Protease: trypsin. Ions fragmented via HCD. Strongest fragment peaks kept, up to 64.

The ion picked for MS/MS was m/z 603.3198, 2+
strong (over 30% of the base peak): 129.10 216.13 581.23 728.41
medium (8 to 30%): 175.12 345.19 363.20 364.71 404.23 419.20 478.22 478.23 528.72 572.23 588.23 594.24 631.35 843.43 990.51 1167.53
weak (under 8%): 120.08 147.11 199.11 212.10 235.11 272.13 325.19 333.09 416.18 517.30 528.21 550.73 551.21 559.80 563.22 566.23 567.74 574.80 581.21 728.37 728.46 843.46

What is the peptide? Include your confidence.
SKFDPNLTQR (prob. 99%)

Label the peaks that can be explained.
175.12,y1+
404.23,y3+
517.30,y4+
631.35,y5+
728.41,y6+
364.71,y6++
843.43,y7+
990.51,y8+
559.80,y9++
216.13,b2+
363.20,b3+
478.23,b4+
345.19,b3-H2O+
212.10,int(PN)
120.08,immonium F

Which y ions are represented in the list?
y1, y3, y4, y5, y6, y7, y8 and y9.